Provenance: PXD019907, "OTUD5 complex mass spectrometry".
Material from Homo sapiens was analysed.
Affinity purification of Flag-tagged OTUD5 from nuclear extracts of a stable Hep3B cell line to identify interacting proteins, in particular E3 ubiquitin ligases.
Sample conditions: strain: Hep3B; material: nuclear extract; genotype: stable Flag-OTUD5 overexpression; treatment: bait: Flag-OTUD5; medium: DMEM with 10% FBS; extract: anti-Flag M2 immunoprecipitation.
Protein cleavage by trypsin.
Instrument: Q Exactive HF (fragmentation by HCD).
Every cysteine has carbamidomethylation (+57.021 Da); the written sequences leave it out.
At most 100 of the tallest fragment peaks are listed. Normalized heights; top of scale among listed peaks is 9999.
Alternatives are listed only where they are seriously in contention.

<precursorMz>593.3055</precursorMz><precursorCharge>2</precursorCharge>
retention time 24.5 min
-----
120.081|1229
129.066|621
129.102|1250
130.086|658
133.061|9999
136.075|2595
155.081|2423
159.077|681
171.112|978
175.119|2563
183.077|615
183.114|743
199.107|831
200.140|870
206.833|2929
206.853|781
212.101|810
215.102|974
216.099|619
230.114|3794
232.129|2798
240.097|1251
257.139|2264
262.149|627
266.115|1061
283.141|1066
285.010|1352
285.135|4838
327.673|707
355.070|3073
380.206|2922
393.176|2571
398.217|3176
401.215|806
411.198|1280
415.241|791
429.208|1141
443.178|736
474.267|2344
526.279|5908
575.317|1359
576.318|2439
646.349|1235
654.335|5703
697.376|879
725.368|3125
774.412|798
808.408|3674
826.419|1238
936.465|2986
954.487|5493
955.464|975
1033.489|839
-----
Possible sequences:
#1 HFLQQATQVN (prob. 99%)
Mass error: +2.2 ppm; Cleavages seen: 8 of 9; Protein: Nuclear pore glycoprotein p62 (NUP62, P37198); Organism: Homo sapiens; Observed mass: 1184.596 Da; Specificity: one end was not made by the enzyme; Residues whose order the peaks leave open: H1-F2
Fragment annotation:
| m/z | ion |
|---|---|
| 133.061 | y1 |
| 232.129 | y2 |
| 285.135 | b2 |
| 398.217 | b3 |
| 526.279 | b4 |
| 654.335 | b5 |
| 327.673 | b5++ |
| 725.368 | b6 |
| 826.419 | b7 |
| 954.487 | b8 |
| 215.102 | y2-NH3 |
| 380.206 | b3-H2O |
| 808.408 | b7-H2O |
| 936.465 | b8-H2O |
| 257.139 | a2 |
| 697.376 | a6 |
| 212.101 | TQ-H2O internal |
| 230.114 | TQ internal |
| 429.208 | QQAT internal |
| 120.081 | immonium F |